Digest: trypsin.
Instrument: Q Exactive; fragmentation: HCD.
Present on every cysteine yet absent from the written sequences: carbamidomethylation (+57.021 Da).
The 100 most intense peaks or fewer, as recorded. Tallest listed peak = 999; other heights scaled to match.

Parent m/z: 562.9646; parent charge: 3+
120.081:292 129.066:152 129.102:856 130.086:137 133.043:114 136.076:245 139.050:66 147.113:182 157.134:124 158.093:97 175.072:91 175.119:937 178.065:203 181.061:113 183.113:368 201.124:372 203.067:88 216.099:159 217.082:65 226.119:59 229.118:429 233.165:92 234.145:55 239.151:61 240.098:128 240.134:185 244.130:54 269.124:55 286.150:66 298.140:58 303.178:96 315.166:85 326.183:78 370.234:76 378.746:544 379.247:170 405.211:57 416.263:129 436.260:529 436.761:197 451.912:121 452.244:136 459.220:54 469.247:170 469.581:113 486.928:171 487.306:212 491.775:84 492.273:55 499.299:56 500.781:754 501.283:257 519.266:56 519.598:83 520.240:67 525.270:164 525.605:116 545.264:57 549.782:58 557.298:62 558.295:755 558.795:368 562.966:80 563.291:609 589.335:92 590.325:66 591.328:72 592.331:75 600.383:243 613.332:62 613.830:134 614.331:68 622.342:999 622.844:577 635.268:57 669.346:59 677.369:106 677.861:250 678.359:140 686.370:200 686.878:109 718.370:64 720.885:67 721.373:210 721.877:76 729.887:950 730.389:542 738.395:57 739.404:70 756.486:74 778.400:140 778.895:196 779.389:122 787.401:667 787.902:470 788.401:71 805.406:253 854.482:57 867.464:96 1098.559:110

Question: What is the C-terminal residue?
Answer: Arginine, written R.

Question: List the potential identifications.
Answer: LDSQKDEDRIALQR
Reliability: very strong, 99%

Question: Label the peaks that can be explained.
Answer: y1 175.119, y2 303.178, y3 416.263, y5 600.383, y6 756.486, y6++ 378.746, y7++ 436.260, y8++ 500.781, y9++ 558.295, y10++ 622.342, y11++ 686.370, y12++ 729.887, y12+++ 486.928, y13++ 787.401, y13+++ 525.270, b2 229.118, y1-NH3 158.093, y2-NH3 286.150, y6-NH3++ 370.234, y7-NH3 854.482, y8-H2O++ 491.775, y9-NH3 1098.559, y9-NH3++ 549.782, y10-H2O++ 613.332, y10-NH3++ 613.830, y11-H2O++ 677.369, y11-NH3++ 677.861, y12-H2O++ 720.885, y12-NH3++ 721.373, y13-H2O++ 778.400, y13-NH3++ 778.895, b3-H2O 298.140, a2 201.124, precursor+++ 562.966, int DS-CO 175.072, int DS 203.067, int SQ 216.099, int KD 244.130, int DSQK 459.220, y6++ M+1 379.247, y7++ M+1 436.761, y8-H2O++ M+1 492.273, y8++ M+1 501.283, y13+++ M+1 525.605, y9++ M+1 558.795, y10-NH3++ M+1 614.331, y10++ M+1 622.844, y11-NH3++ M+1 678.359, y12-NH3++ M+1 721.877, y12++ M+1 730.389, y13++ M+1 787.902, y13++ M+2 788.401